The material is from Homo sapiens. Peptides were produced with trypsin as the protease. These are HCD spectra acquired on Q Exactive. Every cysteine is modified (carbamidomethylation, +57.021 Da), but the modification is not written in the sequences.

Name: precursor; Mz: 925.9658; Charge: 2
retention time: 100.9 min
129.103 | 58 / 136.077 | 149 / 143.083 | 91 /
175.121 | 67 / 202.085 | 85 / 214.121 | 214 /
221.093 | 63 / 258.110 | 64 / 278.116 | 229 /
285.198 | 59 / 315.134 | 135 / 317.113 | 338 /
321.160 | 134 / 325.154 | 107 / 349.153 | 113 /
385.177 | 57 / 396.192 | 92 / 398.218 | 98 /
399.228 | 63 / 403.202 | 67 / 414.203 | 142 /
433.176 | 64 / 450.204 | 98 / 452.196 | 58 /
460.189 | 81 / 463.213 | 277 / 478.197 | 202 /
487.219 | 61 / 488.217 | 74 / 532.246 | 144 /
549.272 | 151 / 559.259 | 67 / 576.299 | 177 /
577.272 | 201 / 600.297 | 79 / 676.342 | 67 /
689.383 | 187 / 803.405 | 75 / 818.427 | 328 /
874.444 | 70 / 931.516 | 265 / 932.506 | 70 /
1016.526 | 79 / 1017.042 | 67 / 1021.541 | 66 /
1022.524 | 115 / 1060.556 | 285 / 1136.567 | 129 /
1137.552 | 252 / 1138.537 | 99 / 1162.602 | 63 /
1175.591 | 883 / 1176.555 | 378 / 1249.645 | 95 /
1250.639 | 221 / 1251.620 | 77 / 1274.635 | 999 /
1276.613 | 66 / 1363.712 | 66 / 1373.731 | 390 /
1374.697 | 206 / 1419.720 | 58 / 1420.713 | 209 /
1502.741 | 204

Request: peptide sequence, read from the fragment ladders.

With m/z 925.9658 and charge 2+, the precursor has a neutral mass of 1849.917 Da.

Starting from water plus a proton (19.018), the y series reads from the C-terminus:
y1 175.121: +156.103 = R
y3 463.213: +288.092 = tentatively C(+57.02) + Q, order unknown
y4 576.299: +113.086 = L/I
y5 689.383: +113.084 = L/I
y6 818.427: +129.044 = E
y7 931.516: +113.089 = L/I
y8 1060.556: +129.040 = E
y9 1175.591: +115.035 = D
y11 1373.731: +198.140 = a mass that would fit V + V
From the final y ion to the whole peptide (MH+): 477.19 = a gap, not read here

b-ion ladder, read starting at the N-terminus, from a single proton (1.007):
b2 221.093: +220.086 = tentatively G + Y, order unknown
b3 278.116: +57.023 = G
b4 349.153: +71.037 = A
b5 478.197: +129.044 = E
b6 577.272: +99.075 = V
b7 676.342: +99.070 = V

Partial sequence: [220.086 Da]GAEVVDELELL[288.092 Da]R. Leu and Ile weigh the same, so both are written L.

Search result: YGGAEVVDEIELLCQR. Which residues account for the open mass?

220.086: YG, 220.085 by calculation
288.092: C(+57.02)Q, 288.089 by calculation
The whole peptide comes to 1849.888 Da, against 1849.917 measured.

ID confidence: near certain
Explained peaks:
- y1, 175.121
- y3, 463.213
- y4, 576.299
- y5, 689.383
- y6, 818.427
- y7, 931.516
- y8, 1060.556
- y9, 1175.591
- y10, 1274.635
- y11, 1373.731
- y12, 1502.741
- b2, 221.093
- b3, 278.116
- b4, 349.153
- b5, 478.197
- b6, 577.272
- b7, 676.342
- b5-H2O, 460.189
- b6-H2O, 559.259
- a4, 321.160
- a5, 450.204
- a6, 549.272
- int(GAE), 258.110
- int(GGAE), 315.134
- int(AEVV), 399.228
- Imm-Y, 136.077